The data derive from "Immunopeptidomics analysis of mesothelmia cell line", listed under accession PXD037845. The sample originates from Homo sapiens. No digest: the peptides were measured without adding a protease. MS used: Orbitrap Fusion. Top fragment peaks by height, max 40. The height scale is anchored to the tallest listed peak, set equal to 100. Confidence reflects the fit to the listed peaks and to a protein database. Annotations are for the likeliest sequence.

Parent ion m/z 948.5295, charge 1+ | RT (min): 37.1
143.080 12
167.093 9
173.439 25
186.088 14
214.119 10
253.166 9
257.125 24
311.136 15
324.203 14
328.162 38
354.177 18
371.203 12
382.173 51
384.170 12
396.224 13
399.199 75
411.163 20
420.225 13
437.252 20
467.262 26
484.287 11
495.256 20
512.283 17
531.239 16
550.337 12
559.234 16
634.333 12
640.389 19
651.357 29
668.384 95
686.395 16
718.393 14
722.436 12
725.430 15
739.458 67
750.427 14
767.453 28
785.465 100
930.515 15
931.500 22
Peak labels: [(437.25, "y3 +RVY"), (550.34, "y4 +I"), (143.08, "b2 +AA"), (214.12, "b3 +A"), (328.16, "b4 +N"), (399.20, "b5 +A"), (512.28, "b6 +I"), (668.38, "b7 +R"), (767.45, "b8 +V"), (718.39, "y6-NH3"), (311.14, "b4-NH3"), (382.17, "b5-NH3"), (495.26, "b6-NH3"), (651.36, "b7-NH3"), (750.43, "b8-NH3"), (371.20, "a5"), (484.29, "a6"), (640.39, "a7"), (739.46, "a8"), (930.52, "parent-H2O"), (931.50, "parent-NH3"), (186.09, "internal AN"), (257.13, "internal AAN")]
ID: AAANAIRVY
How sure: 99%
Runners-up: nothing close
Mods: none | Protein's organism: Homo sapiens | Precursor neutral mass: 947.522 Da | Order not shown by the fragments: none